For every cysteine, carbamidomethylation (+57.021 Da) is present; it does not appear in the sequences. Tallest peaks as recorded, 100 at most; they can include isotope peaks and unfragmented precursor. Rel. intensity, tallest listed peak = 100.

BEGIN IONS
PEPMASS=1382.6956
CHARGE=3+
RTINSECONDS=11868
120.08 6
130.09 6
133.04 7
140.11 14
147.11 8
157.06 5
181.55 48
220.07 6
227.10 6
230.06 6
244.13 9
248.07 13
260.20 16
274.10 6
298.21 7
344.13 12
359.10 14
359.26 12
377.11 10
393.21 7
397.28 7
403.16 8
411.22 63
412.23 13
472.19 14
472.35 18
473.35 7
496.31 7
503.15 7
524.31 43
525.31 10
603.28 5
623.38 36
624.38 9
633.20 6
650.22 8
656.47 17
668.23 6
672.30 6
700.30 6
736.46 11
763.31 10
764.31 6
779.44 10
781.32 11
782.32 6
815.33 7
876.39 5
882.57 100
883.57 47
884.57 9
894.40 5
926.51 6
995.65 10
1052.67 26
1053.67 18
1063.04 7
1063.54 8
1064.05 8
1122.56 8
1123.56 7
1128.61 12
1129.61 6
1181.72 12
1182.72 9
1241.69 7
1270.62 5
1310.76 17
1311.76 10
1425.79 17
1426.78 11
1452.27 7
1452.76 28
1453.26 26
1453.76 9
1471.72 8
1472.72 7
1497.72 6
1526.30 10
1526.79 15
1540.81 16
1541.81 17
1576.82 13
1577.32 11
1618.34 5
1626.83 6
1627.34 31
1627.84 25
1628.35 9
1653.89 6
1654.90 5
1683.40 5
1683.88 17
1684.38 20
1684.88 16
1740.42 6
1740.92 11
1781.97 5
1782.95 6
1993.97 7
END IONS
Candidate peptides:
1. CSEGSFLLTTFPRPVTVEPMDQLDDEEGLPEK(prop)LVIK	fairly confident, 90%
Mods: propionylation on K32; Calculated mass: 4145.0589 Da; Precursor error: +1.5 ppm; Explained intensity: 65%; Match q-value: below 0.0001; From protein: Non-POU domain-containing octamer-binding protein (NONO, Q15233); Protein positions: 208-243; Species: Homo sapiens; Precursor neutral mass: 4145.065 Da; Order not fixed by the main ion series: C1-S2, G4-F6, T9-F11, P12-E18, P19-D21, P30-E31
Annotated peaks:
immonium F: 120.08
y(1)-NH3: 130.09
a(1): 133.04
y(1): 147.11
a(2): 220.07
EP internal: 227.10
b(2)-H2O: 230.06
b(2): 248.07
y(2): 260.20
SEG internal: 274.10
K(prop)L internal: 298.21
PMD internal: 344.13
b(3)-H2O: 359.10
y(3): 359.26
b(3): 377.11
PEK(prop)-H2O internal: 393.21
K(prop)LV internal: 397.28
PEK(prop) internal: 411.22
PEK(prop) internal 13C: 412.23
PMDQ internal: 472.19
y(4): 472.35
y(4) 13C: 473.35
b(5)-H2O: 503.15
LPEK(prop) internal: 524.31
LPEK(prop) internal 13C: 525.31
PEK(prop)LV internal: 623.38
PEK(prop)LV internal 13C: 624.38
b(6)-H2O: 650.22
y(5): 656.47
b(6): 668.23
PMDQLD internal: 700.30
PEK(prop)LVI internal: 736.46
b(7)-H2O: 763.31
b(7)-H2O 13C: 764.31
b(7): 781.32
b(7) 13C: 782.32
b(8)-H2O: 876.39
y(7): 882.57
y(7) 13C: 883.57
y(7) 13C2: 884.57
b(8): 894.40
y(8): 995.65
y(9): 1052.67
y(9) 13C: 1053.67
y(18)²⁺: 1063.04
y(18)²⁺ 13C: 1063.54
y(18)²⁺ 13C2: 1064.05
y(10): 1181.72
y(10) 13C: 1182.72
y(11): 1310.76
y(11) 13C: 1311.76
y(12): 1425.79
y(12) 13C: 1426.78
y(25)²⁺: 1452.27
y(13): 1540.81
y(13) 13C: 1541.81
y(28)-NH3²⁺: 1618.34
y(28)²⁺: 1626.83
y(14): 1653.89
y(14) 13C: 1654.90
y(29)²⁺: 1683.40
y(15): 1781.97
y(15) 13C: 1782.95

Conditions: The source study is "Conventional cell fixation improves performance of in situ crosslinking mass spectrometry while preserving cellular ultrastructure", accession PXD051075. The study covers Escherichia coli and Homo sapiens. Sample details: strain: A549; material: cells; treatment: no fixation; dose: 1 mM labeling reagent; time: 30 min labeling; medium: Ham's F-12K with 10% FBS. Cleaved with trypsin. Spectra from Orbitrap Eclipse, fragmentation method HCD.